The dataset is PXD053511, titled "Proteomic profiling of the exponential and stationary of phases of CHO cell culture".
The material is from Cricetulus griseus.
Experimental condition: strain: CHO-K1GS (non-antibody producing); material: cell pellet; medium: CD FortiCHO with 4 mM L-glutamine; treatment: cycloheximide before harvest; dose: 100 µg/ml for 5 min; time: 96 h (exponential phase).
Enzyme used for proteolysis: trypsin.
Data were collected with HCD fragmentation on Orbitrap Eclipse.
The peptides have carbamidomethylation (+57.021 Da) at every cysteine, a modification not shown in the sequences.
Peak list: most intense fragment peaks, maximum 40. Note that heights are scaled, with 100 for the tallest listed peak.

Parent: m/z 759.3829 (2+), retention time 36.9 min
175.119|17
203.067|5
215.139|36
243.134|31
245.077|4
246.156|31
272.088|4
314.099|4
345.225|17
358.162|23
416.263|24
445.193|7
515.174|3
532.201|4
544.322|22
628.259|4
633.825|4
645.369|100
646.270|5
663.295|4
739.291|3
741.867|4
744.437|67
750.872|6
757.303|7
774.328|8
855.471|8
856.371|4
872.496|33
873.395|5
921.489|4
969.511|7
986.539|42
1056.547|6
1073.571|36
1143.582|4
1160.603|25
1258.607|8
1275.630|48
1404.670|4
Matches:
- LEDSSNQVTQAVAR [99%]
Chemical formula: C61H104N20O25
Calculated monoisotopic mass: 1516.7481 Da
Backbone bonds with an ion: 13 of 13
Order taken from the database: none
Matched peaks:
* 175.119 = y1
* 203.067 = internal-DS
* 215.139 = a2
* 243.134 = b2
* 245.077 = internal-ED
* 246.156 = y2
* 345.225 = y3
* 358.162 = b3
* 416.263 = y4
* 445.193 = b4
* 544.322 = y5
* 628.259 = b6-H2O
* 645.369 = y6
* 646.270 = b6
* 744.437 = y7
* 750.872 = prec-NH3 2+
* 757.303 = b7-NH3
* 774.328 = b7
* 855.471 = y8-NH3
* 856.371 = b8-NH3
* 872.496 = y8
* 873.395 = b8
* 969.511 = y9-NH3
* 986.539 = y9
* 1056.547 = y10-NH3
* 1073.571 = y10
* 1143.582 = y11-NH3
* 1160.603 = y11
* 1258.607 = y12-NH3
* 1275.630 = y12
* 1404.670 = y13